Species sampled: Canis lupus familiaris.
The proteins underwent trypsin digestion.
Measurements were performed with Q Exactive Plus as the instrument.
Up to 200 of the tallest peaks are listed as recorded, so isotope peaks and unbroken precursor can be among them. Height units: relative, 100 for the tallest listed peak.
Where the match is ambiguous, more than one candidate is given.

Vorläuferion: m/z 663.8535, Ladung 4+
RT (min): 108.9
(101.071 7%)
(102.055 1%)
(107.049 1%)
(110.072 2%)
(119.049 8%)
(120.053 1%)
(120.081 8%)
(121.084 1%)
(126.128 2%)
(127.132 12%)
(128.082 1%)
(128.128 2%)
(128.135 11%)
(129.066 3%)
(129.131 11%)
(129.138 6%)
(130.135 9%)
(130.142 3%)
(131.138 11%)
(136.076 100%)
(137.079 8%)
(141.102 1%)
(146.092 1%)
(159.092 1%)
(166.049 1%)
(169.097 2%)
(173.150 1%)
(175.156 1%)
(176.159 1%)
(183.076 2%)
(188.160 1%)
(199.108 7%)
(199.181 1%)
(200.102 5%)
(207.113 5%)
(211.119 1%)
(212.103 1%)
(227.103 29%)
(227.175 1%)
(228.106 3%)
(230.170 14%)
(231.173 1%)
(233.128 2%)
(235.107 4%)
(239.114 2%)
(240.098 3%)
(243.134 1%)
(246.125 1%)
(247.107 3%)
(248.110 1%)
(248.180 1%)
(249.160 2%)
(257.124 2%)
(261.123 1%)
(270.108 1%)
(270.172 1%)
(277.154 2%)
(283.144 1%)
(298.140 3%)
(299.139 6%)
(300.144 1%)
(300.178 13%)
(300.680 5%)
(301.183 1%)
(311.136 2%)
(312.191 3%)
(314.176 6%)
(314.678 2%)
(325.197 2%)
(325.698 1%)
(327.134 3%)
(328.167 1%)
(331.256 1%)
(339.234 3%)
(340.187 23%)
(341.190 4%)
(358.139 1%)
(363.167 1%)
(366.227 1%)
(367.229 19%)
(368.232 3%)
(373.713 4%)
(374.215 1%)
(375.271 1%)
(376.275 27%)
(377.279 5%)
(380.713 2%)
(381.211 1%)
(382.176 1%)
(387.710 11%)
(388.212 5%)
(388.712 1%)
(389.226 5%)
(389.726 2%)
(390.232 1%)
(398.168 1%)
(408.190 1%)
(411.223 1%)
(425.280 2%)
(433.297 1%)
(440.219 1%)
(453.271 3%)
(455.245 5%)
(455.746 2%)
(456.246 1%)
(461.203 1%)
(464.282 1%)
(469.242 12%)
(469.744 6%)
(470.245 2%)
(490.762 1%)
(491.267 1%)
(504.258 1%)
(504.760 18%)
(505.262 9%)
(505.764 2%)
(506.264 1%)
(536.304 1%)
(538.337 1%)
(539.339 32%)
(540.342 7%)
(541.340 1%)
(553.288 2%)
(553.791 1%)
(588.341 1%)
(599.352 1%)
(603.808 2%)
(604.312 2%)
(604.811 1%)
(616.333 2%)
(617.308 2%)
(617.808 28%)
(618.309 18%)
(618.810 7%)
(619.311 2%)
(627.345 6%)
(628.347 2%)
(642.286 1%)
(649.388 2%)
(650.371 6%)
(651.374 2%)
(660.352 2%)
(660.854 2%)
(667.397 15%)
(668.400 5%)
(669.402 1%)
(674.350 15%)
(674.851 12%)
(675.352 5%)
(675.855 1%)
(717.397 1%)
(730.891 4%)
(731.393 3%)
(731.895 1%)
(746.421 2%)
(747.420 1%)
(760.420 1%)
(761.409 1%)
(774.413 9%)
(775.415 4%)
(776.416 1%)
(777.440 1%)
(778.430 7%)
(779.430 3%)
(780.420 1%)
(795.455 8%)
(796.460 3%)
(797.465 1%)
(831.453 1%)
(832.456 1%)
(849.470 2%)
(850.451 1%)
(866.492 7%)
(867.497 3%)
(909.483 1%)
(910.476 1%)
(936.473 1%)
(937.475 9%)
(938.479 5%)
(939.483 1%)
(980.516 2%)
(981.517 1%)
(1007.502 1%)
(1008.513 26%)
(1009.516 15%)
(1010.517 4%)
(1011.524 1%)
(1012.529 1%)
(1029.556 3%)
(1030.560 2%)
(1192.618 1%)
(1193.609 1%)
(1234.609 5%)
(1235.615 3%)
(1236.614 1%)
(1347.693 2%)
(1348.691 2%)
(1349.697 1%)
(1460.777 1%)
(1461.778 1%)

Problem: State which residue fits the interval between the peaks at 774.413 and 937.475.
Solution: The distance between the peaks is 163.062, which fits the residue mass of tyrosine (Y), 163.063.

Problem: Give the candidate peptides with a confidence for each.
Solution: (+229.16)-HPYFYAPELLYYAQQYK(+229.16), 0.99

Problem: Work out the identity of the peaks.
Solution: 101.07 (imm Q), 102.06 (imm E), 110.07 (imm H), 120.08 (imm F), 121.08 (imm F iso1), 126.13 (reporter ion), 127.13 (reporter ion), 128.13 (reporter ion), 128.14 (reporter ion), 129.13 (reporter ion), 129.14 (reporter ion), 130.14 (reporter ion), 130.14 (reporter ion), 131.14 (reporter ion), 136.08 (imm Y), 137.08 (imm Y iso1), 141.10 (int AP-28), 169.10 (int AP), 199.11 (int PE-28), 199.18 (int LL-28), 200.10 (int AQ), 207.11 (int YA-28), 227.10 (int PE), 227.18 (int LL), 228.11 (int PE iso1), 230.17 (intact tag), 231.17 (intact tag iso1), 233.13 (int PY-28), 235.11 (int YA), 243.13 (int EL), 249.16 (int LY-28), 257.12 (int QQ), 261.12 (int PY), 270.17 (y2^2+), 277.15 (int LY), 283.14 (int YF-28), 298.14 (int APE), 299.14 (int YY-28), 300.14 (int YY-28 iso1), 311.14 (int YF), 314.18 (b3^2+), 314.68 (b3^2+ iso1), 327.13 (int YY), 339.23 (a1), 340.19 (int PEL), 341.19 (int PEL iso1), 363.17 (int YAQ), 367.23 (b1), 368.23 (b1 iso1), 376.28 (y1), 377.28 (y1 iso1), 382.18 (int FYA), 387.71 (b4^2+), 388.21 (b4^2+ iso1), 388.71 (b4^2+ iso2), 398.17 (int YYA), 408.19 (int PYF), 411.22 (int APEL), 440.22 (int LYY), 453.27 (int PELL), 461.20 (int YAPE), 464.28 (b2), 469.24 (b5^2+), 469.74 (b5^2+ iso1), 470.25 (b5^2+ iso2), 504.76 (b6^2+), 505.26 (b6^2+ iso1), 505.76 (b6^2+ iso2), 506.26 (b6^2+ iso3), 539.34 (y2), 540.34 (y2 iso1), 553.29 (b7^2+), 553.79 (b7^2+ iso1), 599.35 (a3), 616.33 (int PELLY), 617.81 (b8^2+), 618.31 (b8^2+ iso1), 618.81 (b8^2+ iso2), 619.31 (b8^2+ iso3), 627.35 (b3), 628.35 (b3 iso1), 649.39 (y3-18), 650.37 (y3-17), 651.37 (y3-17 iso1), 667.40 (y3), 668.40 (y3 iso1), 669.40 (y3 iso2), 674.35 (b9^2+), 674.85 (b9^2+ iso1), 675.35 (b9^2+ iso2), 675.86 (b9^2+ iso3), 730.89 (b10^2+), 731.39 (b10^2+ iso1), 731.90 (b10^2+ iso2), 746.42 (a4), 747.42 (a4 iso1), 774.41 (b4), 775.42 (b4 iso1), 776.42 (b4 iso2), 777.44 (y4-18), 778.43 (y4-17), 779.43 (y4-17 iso1), 795.46 (y4), 796.46 (y4 iso1), 797.47 (y4 iso2), 849.47 (y5-17), 866.49 (y5), 867.50 (y5 iso1), 909.48 (a5), 937.48 (b5), 938.48 (b5 iso1), 939.48 (b5 iso2), 980.52 (a6), 981.52 (a6 iso1), 1008.51 (b6), 1009.52 (b6 iso1), 1010.52 (b6 iso2), 1011.52 (b6 iso3), 1012.53 (y6-17), 1029.56 (y6), 1030.56 (y6 iso1), 1192.62 (y7), 1234.61 (b8), 1235.62 (b8 iso1), 1236.61 (b8 iso2), 1347.69 (b9), 1348.69 (b9 iso1), 1349.70 (b9 iso2), 1460.78 (b10), 1461.78 (b10 iso1)